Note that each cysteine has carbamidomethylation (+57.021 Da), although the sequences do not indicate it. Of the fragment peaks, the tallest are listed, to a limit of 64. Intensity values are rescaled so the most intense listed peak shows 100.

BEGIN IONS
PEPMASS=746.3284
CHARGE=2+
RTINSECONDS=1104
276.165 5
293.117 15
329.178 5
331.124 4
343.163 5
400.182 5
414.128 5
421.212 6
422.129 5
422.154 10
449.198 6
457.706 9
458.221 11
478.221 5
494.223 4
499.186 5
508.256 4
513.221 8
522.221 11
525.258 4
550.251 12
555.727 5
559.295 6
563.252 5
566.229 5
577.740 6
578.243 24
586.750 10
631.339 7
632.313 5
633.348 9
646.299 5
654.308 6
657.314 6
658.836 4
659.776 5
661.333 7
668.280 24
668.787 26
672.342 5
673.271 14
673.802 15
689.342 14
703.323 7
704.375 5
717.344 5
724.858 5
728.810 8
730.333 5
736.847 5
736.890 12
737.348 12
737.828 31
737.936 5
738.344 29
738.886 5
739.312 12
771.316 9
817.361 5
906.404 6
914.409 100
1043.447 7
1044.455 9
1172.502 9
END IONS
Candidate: GVYEEPNN(deam)HFER
P(correct): 75%
Not ruled out: GVYEEPN(deam)NHFER, probability 20%
Too few site-determining ions to place the modification firmly.
Source protein: Protein translocase subunit SecA (secA, A0A444W406) | Position in protein: 907-918 | Precursor neutral mass: 1490.642 Da
Peaks accounted for, assuming the first: y5 703.32, y6 +N 817.36, y7 +P 914.41, y7++ 457.71, y8 +E 1043.45, y8++ 522.22, y9 +E 1172.50, y9++ 586.75, y10++ +Y 668.28, b4 449.20, b5 +E 578.24, y6-H2O++ 400.18, y8-H2O++ 513.22, y9-H2O++ 577.74, y10-NH3++ 659.78, b7-H2O 771.32, a5 550.25, int. YEE 422.15, y10++ iso1 668.79, y8 iso1 1044.46

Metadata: Sampled organism(s): Flavobacterium sp. F52. Experimental condition: strain: DSM2064 (UW101); material: whole cells; medium: minimal A medium with xyloglucan. The protease here was trypsin. Measured on Orbitrap Fusion.